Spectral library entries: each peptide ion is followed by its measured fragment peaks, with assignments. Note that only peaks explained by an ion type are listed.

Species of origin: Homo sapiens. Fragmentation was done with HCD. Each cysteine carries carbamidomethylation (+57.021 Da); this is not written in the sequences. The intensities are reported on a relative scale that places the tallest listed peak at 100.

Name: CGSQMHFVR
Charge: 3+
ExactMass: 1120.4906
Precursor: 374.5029
Peak m/z & Abund & annotation \\
84.045 & 13 & imm Q-NH3 \\
101.071 & 34 & imm Q \\
104.053 & 17 & imm M \\
110.071 & 76 & imm H \\
120.081 & 23 & imm F \\
133.043 & 41 & a1 \\
175.118 & 57 & y1 \\
216.097 & 21 & int. SQ \\
274.186 & 29 & y2 \\
279.660 & 56 & y4 2+ \\
345.179 & 26 & y5 2+ \\
400.697 & 55 & y6-NH3 2+ \\
421.254 & 100 & y3 \\
452.724 & 21 & y7 2+ \\
481.234 & 16 & y8 2+ \\
558.312 & 66 & y4 \\
689.353 & 34 & y5 \\
END
Reliability: very strong, 99%

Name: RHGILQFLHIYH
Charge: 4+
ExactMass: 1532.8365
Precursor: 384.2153
Peak m/z & Abund & annotation \\
110.072 & 100 & imm H \\
120.081 & 55 & imm F \\
147.587 & 49 & b2 2+ \\
156.077 & 89 & y1 \\
176.098 & 22 & b3 2+ \\
285.145 & 22 & y4 2+ \\
294.168 & 15 & b2 \\
319.140 & 48 & y2 \\
351.188 & 67 & b3 \\
353.211 & 37 & b6 2+ \\
432.223 & 22 & y3 \\
436.278 & 23 & a4 \\
464.271 & 38 & b4 \\
470.739 & 36 & y7-NH3 2+ \\
535.794 & 15 & y8 2+ \\
569.282 & 24 & y4 \\
577.358 & 18 & b5 \\
705.416 & 19 & b6 \\
829.440 & 16 & y6 \\
END
Reliability: very strong, 99%

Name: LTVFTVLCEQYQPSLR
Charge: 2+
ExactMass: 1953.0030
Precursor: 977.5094
Peak m/z & Abund & annotation \\
136.075 & 10 & imm Y \\
173.128 & 9 & int. TV-CO \\
175.118 & 17 & y1 \\
197.127 & 10 & b2-H2O \\
201.122 & 8 & int. TV \\
296.195 & 21 & b3-H2O \\
314.206 & 6 & b3 \\
330.180 & 13 & int. TVF-H2O \\
348.192 & 6 & int. TVF \\
472.286 & 100 & y4 \\
583.319 & 6 & y5-NH3 \\
600.345 & 22 & y5 \\
643.380 & 11 & b6-H2O \\
763.408 & 19 & y6 \\
891.473 & 12 & y7 \\
1020.505 & 16 & y8 \\
1180.537 & 36 & y9 \\
1293.619 & 31 & y10 \\
1392.688 & 9 & y11 \\
END
Reliability: very strong, 99%

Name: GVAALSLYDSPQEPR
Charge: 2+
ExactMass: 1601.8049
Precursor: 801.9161
Peak m/z & Abund & annotation \\
129.103 & 12 & a2 \\
136.077 & 6 & imm Y \\
157.098 & 14 & b2 \\
175.120 & 11 & y1 \\
183.114 & 10 & int. LS-H2O \\
201.125 & 4 & int. LS \\
226.120 & 6 & int. PQ \\
228.136 & 37 & b3 \\
255.147 & 5 & y2-NH3 \\
271.178 & 14 & a4 \\
272.174 & 57 & y2 \\
299.174 & 24 & b4 \\
384.264 & 12 & a5 \\
412.259 & 6 & b5 \\
481.281 & 22 & b6-H2O \\
499.292 & 4 & b6 \\
626.331 & 35 & y5 \\
713.364 & 100 & y6 \\
828.392 & 35 & y7 \\
991.456 & 49 & y8 \\
1104.543 & 20 & y9 \\
1191.573 & 39 & y10 \\
1304.664 & 7 & y11 \\
END
Reliability: very strong, 99%